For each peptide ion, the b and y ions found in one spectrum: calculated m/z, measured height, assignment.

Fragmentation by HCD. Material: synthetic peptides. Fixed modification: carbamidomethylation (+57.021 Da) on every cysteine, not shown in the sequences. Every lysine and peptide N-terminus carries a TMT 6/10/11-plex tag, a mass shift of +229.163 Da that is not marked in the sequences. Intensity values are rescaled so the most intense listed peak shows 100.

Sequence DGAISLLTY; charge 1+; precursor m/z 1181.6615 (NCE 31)
283.129 2 y2
345.197 13 b1
402.219 9 b2
473.256 62 b3
586.340 67 b4
673.372 100 b5
786.456 98 b6
899.540 87 b7
1000.588 31 b8

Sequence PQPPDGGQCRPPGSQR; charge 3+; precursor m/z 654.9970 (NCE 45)
175.119 95 y1
303.178 4 y2
321.172 4 y6^2
327.223 4 b1
447.231 8 y4
455.282 93 b2
544.284 32 y5
552.334 5 b3
600.289 65 y11^2
641.337 100 y6
657.802 7 y12^2
706.328 9 y13^2
754.855 17 y14^2
764.414 21 b5
821.435 5 b6
878.457 8 b7

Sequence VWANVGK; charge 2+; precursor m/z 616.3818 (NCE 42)
329.239 100 b1
376.276 23 y1
433.297 62 y2
515.318 37 b2
532.366 27 y3
586.355 26 b3
646.409 23 y4
700.398 40 b4
717.446 30 y5
799.466 7 b5
856.488 3 b6
903.525 26 y6

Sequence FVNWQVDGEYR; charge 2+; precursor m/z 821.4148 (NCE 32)
175.119 21 y1
338.182 53 y2
377.239 39 b1
476.307 22 b2
524.246 100 y4
590.350 28 b3
639.273 7 y5
738.342 5 y6
776.429 17 b4
866.400 9 y7
904.488 23 b5
1003.556 11 b6
1052.480 12 y8
1118.583 41 b7
1166.522 22 y9
1175.605 6 b8
1265.591 24 y10
1304.647 19 b9
1467.711 7 b10

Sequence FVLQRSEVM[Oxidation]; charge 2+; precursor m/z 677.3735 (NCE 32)
166.053 17 y1
265.122 11 y2
377.239 31 b1
437.279 16 b5^2
476.307 29 b2
480.795 6 b6^2
545.316 100 b7^2
589.391 29 b3
594.851 65 b8^2
717.450 21 b4
765.356 4 y6
873.551 1 b5
878.440 12 y7
977.508 15 y8
1089.625 8 b7
1188.694 4 b8

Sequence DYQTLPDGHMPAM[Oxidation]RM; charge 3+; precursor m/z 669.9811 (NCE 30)
311.146 4 y5^2
345.197 20 b1
445.196 7 y7^2
453.195 1 y3
473.706 11 y8^2
508.260 17 b2
524.232 3 y4
579.746 29 y10^2
621.285 100 y5
628.809 53 b9^2
636.319 45 b3
694.329 15 b10^2
737.367 80 b4
752.325 25 y6
850.451 68 b5
889.384 3 y7
946.406 4 y8
1061.432 4 y9
1062.531 15 b7
1119.552 25 b8
1158.485 16 y10

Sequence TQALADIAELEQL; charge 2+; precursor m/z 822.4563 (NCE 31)
132.102 4 y1
260.160 25 y2
331.218 2 b1
389.203 5 y3
459.276 5 b2
502.287 3 y4
530.314 11 b3
643.398 23 b4
714.435 20 b5
829.462 100 b6
942.546 47 b7
1013.583 35 b8
1114.599 4 y10
1142.625 67 b9
1255.710 19 b10
1384.752 20 b11

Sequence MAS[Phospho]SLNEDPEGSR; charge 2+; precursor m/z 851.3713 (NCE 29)
175.119 4 y1
262.151 1 y2
319.172 13 y3
361.211 9 b1
432.248 7 b2
545.268 100 y5
660.295 4 y6
903.380 2 y8
913.405 1 b6
1042.448 3 b7
1103.496 4 y10
1157.475 8 b8

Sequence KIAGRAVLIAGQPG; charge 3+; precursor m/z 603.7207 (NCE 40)
173.092 100 y2
294.218 2 b1^2
350.760 1 b2^2
386.278 1 b3^2
492.840 6 b5^2
528.358 4 b6^2
577.892 17 b7^2
587.428 5 b1
634.434 37 b8^2
690.976 22 b9^2
700.512 1 b2
726.495 16 b10^2
755.006 26 b11^2
819.035 8 b12^2
1154.777 1 b7
1267.861 2 b8
1509.004 2 b11